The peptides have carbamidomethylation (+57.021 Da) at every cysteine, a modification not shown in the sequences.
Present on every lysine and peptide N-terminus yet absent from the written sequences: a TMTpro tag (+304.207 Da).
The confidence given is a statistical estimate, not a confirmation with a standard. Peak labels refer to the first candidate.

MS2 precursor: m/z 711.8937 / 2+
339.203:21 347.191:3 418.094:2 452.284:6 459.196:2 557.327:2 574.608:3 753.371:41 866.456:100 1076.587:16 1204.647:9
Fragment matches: 347.191 [y3], 557.327 [y5], 452.284 [b1], 753.371 [b4], 866.456 [b5], 1076.587 [b7], 1204.647 [b8], 339.203 [internal PIQ]
Likeliest peptide: FGEDLPIQLS
Confidence: 0.99
Mods: only the fixed ones; Chemical formula: C59[13C]7H104N12[15N]2O20; Monoisotopic mass: 1421.7727 Da; Intensity explained: 97%; Cleavages seen: 5 of 9; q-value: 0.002; Measured neutral mass: 1421.773 Da; Order taken from the database: G2-D4, P6-I7, L9-S10

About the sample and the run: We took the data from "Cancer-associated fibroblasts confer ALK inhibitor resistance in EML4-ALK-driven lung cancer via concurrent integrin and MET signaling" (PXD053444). Source organism: Homo sapiens. Sample conditions: run type: fraction series; extract: whole proteome (no phospho-enrichment); tmt channels: vehicle (DMSO) or ALK inhibitor (AL1), monoculture or coculture with fibroblasts, 4 replicates each; fraction: 13. Proteolysis: trypsin. The spectra were recorded on Q Exactive.